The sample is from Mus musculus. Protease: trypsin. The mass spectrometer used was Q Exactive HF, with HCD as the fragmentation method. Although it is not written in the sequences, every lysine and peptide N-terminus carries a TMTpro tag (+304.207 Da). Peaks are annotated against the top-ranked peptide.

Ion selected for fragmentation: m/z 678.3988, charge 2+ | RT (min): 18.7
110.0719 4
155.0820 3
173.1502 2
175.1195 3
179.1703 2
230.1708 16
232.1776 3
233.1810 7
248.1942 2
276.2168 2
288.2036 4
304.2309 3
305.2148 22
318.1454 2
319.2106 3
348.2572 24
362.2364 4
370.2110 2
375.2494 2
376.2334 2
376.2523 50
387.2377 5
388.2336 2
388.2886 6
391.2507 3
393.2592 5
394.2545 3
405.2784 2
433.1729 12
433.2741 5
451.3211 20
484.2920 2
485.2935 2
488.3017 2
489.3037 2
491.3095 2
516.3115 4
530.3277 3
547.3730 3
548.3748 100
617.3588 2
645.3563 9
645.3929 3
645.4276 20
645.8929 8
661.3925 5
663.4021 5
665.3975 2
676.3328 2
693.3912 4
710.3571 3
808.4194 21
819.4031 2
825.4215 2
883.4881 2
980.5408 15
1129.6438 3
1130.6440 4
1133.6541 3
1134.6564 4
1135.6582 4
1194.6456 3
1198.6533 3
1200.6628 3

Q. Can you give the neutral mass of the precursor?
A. Taking the proton mass 1.00728 off the m/z and then multiplying by 2 gives 1354.783 Da.

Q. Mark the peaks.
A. 451.3211 = y(1)+, 548.3748 = y(2)+, 663.4021 = y(3)+, 883.4881 = y(5)+, 980.5408 = y(6)+, 376.2523 = b(1)+, 530.3277 = b(3)+, 693.3912 = b(4)+, 808.4194 = b(5)+, 645.3929 = y(3)-H2O+, 348.2572 = a(1)+, 665.3975 = a(4)+, 155.0820 = int. PG, 318.1454 = int. PGY, 433.1729 = int. PGYD, 305.2148 = tag ion

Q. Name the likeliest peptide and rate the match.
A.
1) APGYDPK: 0.99

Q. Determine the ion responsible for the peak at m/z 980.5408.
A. m/z 980.5408 is y(6)+: the last 6 residues (PGYDPK), charge 1+.

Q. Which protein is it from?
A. Carboxypeptidase N catalytic chain (Cpn1, Q9JJN5), residues 391 to 397.

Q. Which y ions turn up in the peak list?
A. y1, y2, y3, y5 and y6.

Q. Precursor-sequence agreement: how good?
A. Theoretical m/z 678.3944; mass error +6.5 ppm.